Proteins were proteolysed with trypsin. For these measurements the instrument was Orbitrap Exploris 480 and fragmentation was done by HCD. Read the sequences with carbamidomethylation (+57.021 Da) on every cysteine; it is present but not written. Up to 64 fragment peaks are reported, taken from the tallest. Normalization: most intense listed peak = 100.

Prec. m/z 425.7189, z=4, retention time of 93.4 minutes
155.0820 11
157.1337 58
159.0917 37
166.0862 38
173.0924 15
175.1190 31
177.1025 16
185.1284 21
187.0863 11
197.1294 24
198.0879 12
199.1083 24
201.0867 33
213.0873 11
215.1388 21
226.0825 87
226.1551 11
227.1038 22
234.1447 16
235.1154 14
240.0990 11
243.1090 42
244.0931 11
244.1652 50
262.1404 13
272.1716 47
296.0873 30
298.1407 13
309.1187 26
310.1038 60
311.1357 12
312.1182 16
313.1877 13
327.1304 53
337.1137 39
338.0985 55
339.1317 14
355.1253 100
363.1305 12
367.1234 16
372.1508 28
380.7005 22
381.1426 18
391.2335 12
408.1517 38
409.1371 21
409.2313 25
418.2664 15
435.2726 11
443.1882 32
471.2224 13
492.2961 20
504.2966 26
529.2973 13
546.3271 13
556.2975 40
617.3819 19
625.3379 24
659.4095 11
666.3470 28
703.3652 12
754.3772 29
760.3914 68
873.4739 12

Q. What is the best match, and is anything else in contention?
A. NQEAIAAEIGFFHPR
How sure: 99%

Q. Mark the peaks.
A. 355.1253 (b(3)-NH3) | 226.0825 (b(2)-NH3) | 760.3914 (y(6)) | 272.1716 (y(2)) | 243.1090 (b(2)) | 556.2975 (y(4)) | 443.1882 (b(4)) | 175.1190 (y(1)) | 754.3772 (b(14)-H2O++) | 372.1508 (b(3)) | 409.2313 (y(3)) | 380.7005 (y(6)++) | 703.3652 (y(5)) | 873.4739 (y(7))
Probable second peptide in the scan: HPIGVLLQAISK, charge 3, m/z 425.93; its peaks: 234.1447 (y(2)) | 418.2664 (y(4)) | 504.2966 (b(5)) | 546.3271 (y(5)) | 659.4095 (y(6))